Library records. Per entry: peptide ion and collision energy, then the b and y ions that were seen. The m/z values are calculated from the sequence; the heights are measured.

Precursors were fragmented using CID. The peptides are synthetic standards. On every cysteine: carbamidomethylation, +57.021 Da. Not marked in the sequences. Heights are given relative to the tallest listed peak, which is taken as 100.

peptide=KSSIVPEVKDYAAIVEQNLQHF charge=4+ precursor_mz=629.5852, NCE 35
258.163/1 b5++,303.166/13 b3,393.698/5 y6++
416.250/3 b4,431.204/13 y3,458.220/9 y7++
463.586/3 b13+++,501.280/13 b14+++,507.754/17 y8++
515.319/16 b5,534.303/47 b15+++,544.288/18 y4
564.296/3 y9++,577.317/21 b16+++,592.309/3 y15+++
612.372/3 b6,658.331/52 y5,659.356/19 b12++
694.875/56 b13++,695.712/91 b19+++,738.399/5 b20+++
741.414/5 b7,751.417/100 b14++,786.389/23 y6
796.413/3 y21+++,800.951/69 b15++,840.483/4 b8
865.472/21 b16++,915.432/21 y7,929.501/9 b17++
986.523/17 b18++,1014.500/5 y8,1043.065/1 b19++

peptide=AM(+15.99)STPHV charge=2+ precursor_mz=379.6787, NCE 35
219.080/38 b2,255.145/4 y2,306.112/6 b3
321.139/29 b6++,344.160/21 y6++,352.198/14 y3
407.159/1 b4,453.246/9 y4,504.212/8 b5
540.278/100 y5,641.271/3 b6

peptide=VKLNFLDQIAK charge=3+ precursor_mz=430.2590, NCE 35
147.113/10 y1,171.131/3 b3++,218.150/17 y2
228.171/2 b2,230.150/5 y4++,287.663/42 y5++
301.687/19 b5++,331.234/27 y3,341.255/2 b3
344.205/88 y6++,358.229/61 b6++,415.742/34 b7++
417.740/14 y7++,455.298/9 b4,459.293/27 y4
474.761/7 y8++,479.771/10 b8++,531.303/11 y9++
536.313/22 b9++,571.832/19 b10++,574.320/100 y5
595.351/5 y10++,602.366/50 b5,687.404/24 y6
715.450/14 b6,830.477/3 b7,834.472/2 y7
958.536/3 b8

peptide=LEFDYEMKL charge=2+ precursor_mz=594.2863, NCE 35
243.134/36 b2,260.197/10 y2,390.202/4 b3
391.237/10 y3,473.223/6 y7++,505.229/7 b4
520.280/5 y4,528.739/8 b8++,537.744/4 y8++
668.293/6 b5,683.343/10 y5,797.335/9 b6
798.370/15 y6,928.376/25 b7,945.439/100 y7
1056.471/11 b8,1074.481/5 y8

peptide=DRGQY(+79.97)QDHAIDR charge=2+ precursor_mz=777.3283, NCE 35
272.135/4 b2,290.146/2 y2,403.230/3 y3
457.215/3 b4,474.267/7 y4,540.698/2 b8++
576.217/2 b9++,611.326/81 y5,613.253/1 y9++
632.759/2 b10++,641.764/1 y10++,690.272/4 b11++
700.245/2 b5,719.815/100 y11++,726.353/2 y6
828.304/11 b6,854.411/1 y7,943.331/77 b7
1080.389/5 b8,1097.441/2 y8,1151.427/4 b9
1225.500/1 y9,1264.511/8 b10,1282.521/18 y10
1379.538/32 b11

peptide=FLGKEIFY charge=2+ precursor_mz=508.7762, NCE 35
182.081/17 y1,261.160/30 b2,318.181/1 b3
329.150/17 y2,418.239/8 b7++,435.242/1 y7++
446.276/1 b4,575.319/2 b5,688.403/18 b6
699.371/1 y5,756.393/100 y6,835.471/35 b7
869.477/4 y7

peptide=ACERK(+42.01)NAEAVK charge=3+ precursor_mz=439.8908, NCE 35
147.113/3 y1,232.075/10 b2,246.181/1 y2
259.153/1 y5++,316.174/1 y6++,317.218/6 y3
344.166/8 b5++,361.118/2 b3,401.227/15 y7++
446.261/5 y4,479.277/8 y8++,501.227/6 b8++
517.298/18 y5,536.746/6 b9++,543.799/100 y9++
586.280/12 b10++,623.814/26 y10++,631.341/6 y6
687.324/2 b5,801.446/1 y7

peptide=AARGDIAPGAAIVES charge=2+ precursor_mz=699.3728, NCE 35
235.092/7 y2,334.161/5 y3,440.735/3 b10++
447.245/42 y4,471.231/3 b5,476.254/13 b11++
518.282/100 y5,532.796/45 b12++,582.330/32 b13++
584.315/18 b6,589.319/2 y6,628.336/1 y13++
646.852/81 b14++,655.352/74 b7,663.854/14 y14++
743.393/62 y8,752.405/1 b8,809.426/2 b9
814.430/14 y9,880.464/10 b10,951.501/20 b11
1064.585/31 b12,1163.653/16 b13

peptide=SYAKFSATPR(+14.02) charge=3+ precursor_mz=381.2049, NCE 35
251.103/16 b2,286.187/9 y2,322.140/1 b3
342.671/1 b6++,387.235/4 y3,410.737/3 y7++
428.714/4 b8++,446.256/100 y8++,458.272/2 y4
527.788/5 y9++,692.373/2 y6,755.372/1 b7

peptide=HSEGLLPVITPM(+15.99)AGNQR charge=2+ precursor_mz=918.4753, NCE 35
524.246/10 b5,637.330/53 b6,734.383/1 b7
789.367/16 y7,833.452/9 b8,849.946/2 y16++
890.415/22 y8,946.536/13 b9,1003.499/9 y9
1047.583/10 b10,1102.567/3 y10,1144.636/4 b11
1199.620/100 y11,1312.704/14 y12,1425.788/1 y13
1482.810/5 y14,1611.852/4 y15

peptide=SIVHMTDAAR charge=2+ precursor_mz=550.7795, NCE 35
175.119/4 y1,201.123/11 b2,246.156/1 y2
300.192/4 b3,317.193/27 y3,392.687/10 b7++
401.187/100 y7++,432.220/6 y4,437.251/23 b4
450.721/95 y8++,507.263/3 y9++,533.268/43 y5
568.291/14 b5,664.308/76 y6,669.339/4 b6
784.366/23 b7,801.367/54 y7,855.403/2 b8
900.436/18 y8,926.440/5 b9

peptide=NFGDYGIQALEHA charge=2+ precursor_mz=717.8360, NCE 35
227.114/2 y2,262.119/9 b2,319.140/1 b3
356.156/5 y3,391.214/2 y7++,419.725/3 y8++
434.167/11 b4,469.241/18 y4,501.256/7 y9++
540.278/23 y5,558.770/11 y10++,587.280/16 y11++
597.230/21 b5,654.252/41 b6,660.815/39 y12++
668.336/100 y6,673.312/27 b12++,767.336/21 b7
781.420/36 y7,838.442/50 y8,895.394/12 b8
966.432/12 b9,1001.505/24 y9,1079.516/5 b10
1116.532/13 y10,1173.553/54 y11,1208.558/3 b11